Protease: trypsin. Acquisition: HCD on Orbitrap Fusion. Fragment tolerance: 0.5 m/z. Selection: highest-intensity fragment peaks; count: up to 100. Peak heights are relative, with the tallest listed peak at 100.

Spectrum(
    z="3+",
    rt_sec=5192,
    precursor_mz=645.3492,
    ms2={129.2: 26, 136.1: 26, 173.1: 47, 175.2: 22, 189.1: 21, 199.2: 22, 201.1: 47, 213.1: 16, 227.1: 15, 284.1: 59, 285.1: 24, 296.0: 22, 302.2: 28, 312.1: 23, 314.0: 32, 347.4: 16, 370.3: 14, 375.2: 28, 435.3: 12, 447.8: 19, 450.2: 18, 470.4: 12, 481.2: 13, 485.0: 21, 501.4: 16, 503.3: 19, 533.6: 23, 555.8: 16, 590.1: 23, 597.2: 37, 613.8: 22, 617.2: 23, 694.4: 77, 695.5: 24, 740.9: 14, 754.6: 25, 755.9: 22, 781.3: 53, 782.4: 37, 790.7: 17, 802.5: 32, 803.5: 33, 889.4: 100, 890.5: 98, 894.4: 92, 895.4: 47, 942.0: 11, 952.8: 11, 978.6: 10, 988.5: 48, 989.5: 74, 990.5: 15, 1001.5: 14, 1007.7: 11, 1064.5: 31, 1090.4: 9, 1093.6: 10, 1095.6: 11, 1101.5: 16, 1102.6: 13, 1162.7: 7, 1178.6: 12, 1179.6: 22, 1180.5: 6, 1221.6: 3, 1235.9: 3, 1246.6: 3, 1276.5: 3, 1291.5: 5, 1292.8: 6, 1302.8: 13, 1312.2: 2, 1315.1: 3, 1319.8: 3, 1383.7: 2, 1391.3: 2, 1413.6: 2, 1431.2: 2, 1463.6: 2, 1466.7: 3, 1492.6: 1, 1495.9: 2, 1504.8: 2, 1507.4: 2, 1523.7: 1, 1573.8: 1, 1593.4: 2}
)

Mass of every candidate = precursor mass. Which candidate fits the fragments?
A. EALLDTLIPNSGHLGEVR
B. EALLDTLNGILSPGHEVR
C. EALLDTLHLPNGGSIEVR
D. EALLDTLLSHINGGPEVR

Choice B (EALLDTLNGILSPGHEVR). Ion matches (b and y): 11 for A, 17 for B, 10 for C and 13 for D.

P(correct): 0.99
Annotated peaks: 175.2: y1, 597.2: y5, 694.4: y6, 781.3: y7, 894.4: y8, 447.8: y8^2, 1064.5: y10, 1178.6: y11, 590.1: y11^2, 754.6: y14^2, 503.3: y14^3, 201.1: b2, 314.0: b3, 1319.8: b13-H2O, 173.1: a2, 695.5: y6 isotope, 895.4: y8 isotope